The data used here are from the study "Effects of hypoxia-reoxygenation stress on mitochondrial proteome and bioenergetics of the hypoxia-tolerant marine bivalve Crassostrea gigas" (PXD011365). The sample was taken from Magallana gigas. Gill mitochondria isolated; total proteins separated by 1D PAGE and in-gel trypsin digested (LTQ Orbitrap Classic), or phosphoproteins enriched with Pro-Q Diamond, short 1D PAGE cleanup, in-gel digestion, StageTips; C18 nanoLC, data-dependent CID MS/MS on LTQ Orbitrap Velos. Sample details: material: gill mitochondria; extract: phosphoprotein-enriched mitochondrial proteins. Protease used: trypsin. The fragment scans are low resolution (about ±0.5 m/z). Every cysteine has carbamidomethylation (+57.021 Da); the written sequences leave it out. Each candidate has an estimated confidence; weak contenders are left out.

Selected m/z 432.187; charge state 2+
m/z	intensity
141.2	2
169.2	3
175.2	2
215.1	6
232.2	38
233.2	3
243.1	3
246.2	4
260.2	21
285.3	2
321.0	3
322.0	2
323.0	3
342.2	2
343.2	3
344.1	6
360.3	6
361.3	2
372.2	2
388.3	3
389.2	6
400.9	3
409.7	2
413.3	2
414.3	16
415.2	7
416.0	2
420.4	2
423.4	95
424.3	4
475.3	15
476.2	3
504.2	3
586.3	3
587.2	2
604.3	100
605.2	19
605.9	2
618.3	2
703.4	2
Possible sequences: {"CVEDNAR": "99%"}
Modified residues: only the fixed ones
Elemental formula: C32H54N12O14S
Calculated mass: 862.3603 Da
Matched intensity: 77%
Bond coverage: 5 of 6
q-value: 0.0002
Protein match: Fibrillin-1 (A0A8W8NHU5)
Species: Magallana gigas
Measured neutral mass: 862.359 Da
Order not fixed by the main ion series: C1-V2
Identified fragments:
m/z 175.2: y1
m/z 232.2: a2
m/z 246.2: y2
m/z 260.2: b2
m/z 360.3: y3
m/z 389.2: b3
m/z 423.4: precursor-H2O 2+
m/z 475.3: y4
m/z 504.2: b4
m/z 586.3: y5-H2O
m/z 604.3: y5
m/z 605.2: y5 isotope
m/z 618.3: b5